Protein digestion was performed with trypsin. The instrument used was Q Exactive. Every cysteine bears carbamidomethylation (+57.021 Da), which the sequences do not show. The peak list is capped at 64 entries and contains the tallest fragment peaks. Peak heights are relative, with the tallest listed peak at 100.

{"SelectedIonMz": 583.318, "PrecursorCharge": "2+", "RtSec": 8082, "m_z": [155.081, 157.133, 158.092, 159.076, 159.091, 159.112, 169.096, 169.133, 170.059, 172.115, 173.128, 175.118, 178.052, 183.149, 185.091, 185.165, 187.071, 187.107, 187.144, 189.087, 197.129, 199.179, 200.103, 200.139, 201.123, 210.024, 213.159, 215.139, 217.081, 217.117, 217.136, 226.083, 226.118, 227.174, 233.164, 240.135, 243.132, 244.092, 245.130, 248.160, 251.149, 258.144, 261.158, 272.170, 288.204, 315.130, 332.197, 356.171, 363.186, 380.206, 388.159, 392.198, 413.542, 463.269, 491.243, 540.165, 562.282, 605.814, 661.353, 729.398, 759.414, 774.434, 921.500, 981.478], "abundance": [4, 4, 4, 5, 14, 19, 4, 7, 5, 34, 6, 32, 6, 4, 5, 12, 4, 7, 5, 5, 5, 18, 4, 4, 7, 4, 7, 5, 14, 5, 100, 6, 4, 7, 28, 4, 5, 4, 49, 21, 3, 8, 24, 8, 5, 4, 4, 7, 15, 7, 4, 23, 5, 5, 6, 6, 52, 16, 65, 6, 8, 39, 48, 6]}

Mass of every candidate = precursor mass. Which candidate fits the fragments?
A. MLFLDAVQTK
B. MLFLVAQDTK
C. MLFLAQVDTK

Candidate B. How many b and y ions match? 6 for A, 9 for B and 7 for C.

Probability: 99%
Assignments:
y2	248.16
y3	363.19
y4	491.24
y5	562.28
y6	661.35
y7	774.43
y8	921.50
b2	245.13
b3	392.20
a2	217.14
internal LV-CO	185.17
internal DT-CO	189.09
internal AQ	200.10
internal LV	213.16
internal DT	217.08
internal LF-CO	233.16
internal QD	244.09
internal LF	261.16
internal AQD	315.13